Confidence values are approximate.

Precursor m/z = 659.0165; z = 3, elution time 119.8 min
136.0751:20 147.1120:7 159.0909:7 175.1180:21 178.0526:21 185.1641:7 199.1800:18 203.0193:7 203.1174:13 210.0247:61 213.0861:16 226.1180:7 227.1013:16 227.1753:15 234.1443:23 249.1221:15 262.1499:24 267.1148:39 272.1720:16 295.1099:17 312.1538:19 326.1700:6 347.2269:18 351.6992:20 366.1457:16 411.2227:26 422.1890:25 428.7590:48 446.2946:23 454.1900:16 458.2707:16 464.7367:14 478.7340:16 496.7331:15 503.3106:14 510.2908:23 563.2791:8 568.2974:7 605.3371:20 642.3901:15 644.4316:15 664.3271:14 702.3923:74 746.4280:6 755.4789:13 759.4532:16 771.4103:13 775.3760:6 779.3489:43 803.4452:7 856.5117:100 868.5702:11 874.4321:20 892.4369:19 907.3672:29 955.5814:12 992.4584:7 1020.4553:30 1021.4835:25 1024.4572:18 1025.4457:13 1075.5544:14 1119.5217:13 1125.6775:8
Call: M(ox)FAFEHAGIVPDVVVLSK, probability 99%
Modifications: oxidation on M1 | Elemental formula: C92H143N21O25S | Theoretical neutral mass: 1974.0285 Da | Explained intensity: 40% | Bond coverage: 12 of 17 | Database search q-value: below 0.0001 | Residues the ladder does not order: M1-F2, F4-A7
Marked peaks:
136.0751 20 ?
147.1120 7 y1
159.0909 7 ?
175.1180 21 ?
178.0526 21 ?
185.1641 7 ?
199.1800 18 ?
203.0193 7 ?
203.1174 13 ?
210.0247 61 ?
213.0861 16 ?
226.1180 7 ?
227.1013 16 ?
227.1753 15 ?
234.1443 23 y2
249.1221 15 ?
262.1499 24 ?
267.1148 39 a2
272.1720 16 ?
295.1099 17 b2
312.1538 19 internal-VPD
326.1700 6 ?
347.2269 18 y3
351.6992 20 ?
366.1457 16 b3
411.2227 26 internal-VPDV
422.1890 25 ?
428.7590 48 y8(2+)
446.2946 23 y4
454.1900 16 b8(2+)
458.2707 16 ?
464.7367 14 ?
478.7340 16 ?
496.7331 15 ?
503.3106 14 ?
510.2908 23 internal-PDVVV
563.2791 8 ?
568.2974 7 ?
605.3371 20 ?
642.3901 15 ?
644.4316 15 y6
664.3271 14 ?
702.3923 74 ?
746.4280 6 ?
755.4789 13 ?
759.4532 16 y7
771.4103 13 ?
775.3760 6 ?
779.3489 43 ?
803.4452 7 ?
856.5117 100 y8
868.5702 11 ?
874.4321 20 ?
892.4369 19 ?
907.3672 29 b8
955.5814 12 y9
992.4584 7 a9
1020.4553 30 b9
1021.4835 25 ?
1024.4572 18 ?
1025.4457 13 ?
1075.5544 14 ?
1119.5217 13 b10
1125.6775 8 y11

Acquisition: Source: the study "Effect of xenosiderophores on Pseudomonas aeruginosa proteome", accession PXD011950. Biological source: Pseudomonas aeruginosa PAO1. Recorded for this sample: strain: PAO1; material: cell lysate; medium: iron-starvation medium. The peptides result from digestion with trypsin. What were the spectra measured on? Q Exactive.